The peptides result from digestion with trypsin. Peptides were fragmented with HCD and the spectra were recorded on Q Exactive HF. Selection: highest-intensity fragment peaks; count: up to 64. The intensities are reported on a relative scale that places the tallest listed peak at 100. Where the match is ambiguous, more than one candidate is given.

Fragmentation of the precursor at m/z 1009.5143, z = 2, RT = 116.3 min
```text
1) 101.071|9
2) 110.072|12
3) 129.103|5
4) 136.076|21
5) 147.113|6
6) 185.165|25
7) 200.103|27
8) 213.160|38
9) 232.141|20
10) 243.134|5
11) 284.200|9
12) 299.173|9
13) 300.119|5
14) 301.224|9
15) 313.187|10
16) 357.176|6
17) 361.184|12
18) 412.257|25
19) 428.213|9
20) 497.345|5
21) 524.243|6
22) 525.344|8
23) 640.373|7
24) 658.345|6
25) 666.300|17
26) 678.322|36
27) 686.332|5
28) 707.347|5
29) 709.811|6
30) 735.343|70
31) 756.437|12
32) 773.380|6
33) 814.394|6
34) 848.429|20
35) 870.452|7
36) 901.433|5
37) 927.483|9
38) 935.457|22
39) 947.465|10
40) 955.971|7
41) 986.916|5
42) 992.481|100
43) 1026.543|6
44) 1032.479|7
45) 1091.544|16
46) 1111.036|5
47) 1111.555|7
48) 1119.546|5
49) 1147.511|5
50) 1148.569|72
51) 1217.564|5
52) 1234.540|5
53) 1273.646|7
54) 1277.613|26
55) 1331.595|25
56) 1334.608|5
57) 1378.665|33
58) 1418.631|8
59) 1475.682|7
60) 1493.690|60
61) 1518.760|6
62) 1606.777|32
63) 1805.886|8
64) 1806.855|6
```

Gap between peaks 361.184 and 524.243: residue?
Gap of 163.059 observed, consistent with residue mass 163.063 for tyrosine (Y).

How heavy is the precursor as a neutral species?
With 1.00728 as the proton mass, (m/z − 1.00728) × 2 = 2017.014 Da.

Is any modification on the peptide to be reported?
Modifications to report: none.

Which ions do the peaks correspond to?
232.141 y2 +GR; 361.184 y3 +E; 524.243 y4 +Y; 678.322 y6 +PG; 735.343 y7 +G; 848.429 y8 +L; 935.457 y9 +S; 992.481 y10 +G; 1091.544 y11 +V; 1148.569 y12 +G; 1277.613 y13 +E; 1378.665 y14 +T; 1493.690 y15 +D; 1606.777 y16 +L; 1805.886 y18 +AQ; 213.160 b2 +LV; 284.200 b3 +A; 412.257 b4 +Q; 525.344 b5 +L; 640.373 b6 +D; 870.452 b8 +TE; 927.483 b9 +G; 1026.543 b10 +V; 1475.682 y15-H2O; 185.165 a2; 497.345 a5; 200.103 AQ internal; 299.173 VAQ internal; 313.187 AQL internal; 357.176 QLD internal; 428.213 AQLD internal; 101.071 imm Q; 136.076 imm Y

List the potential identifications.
{"LVAQLDTEGVGSLGPGYEGR": "almost certain, 99%"}

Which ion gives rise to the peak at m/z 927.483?
It is b9 at m/z 927.483: the first 9 residues (LVAQLDTEG), charge 1+.

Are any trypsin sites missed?
The peptide contains none.

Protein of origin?
Immunoglobulin superfamily member 8 (IGSF8, Q969P0), residues 358 to 377.

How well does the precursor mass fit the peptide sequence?
That is an error of +1.2 ppm, since the calculated m/z is 1009.5131.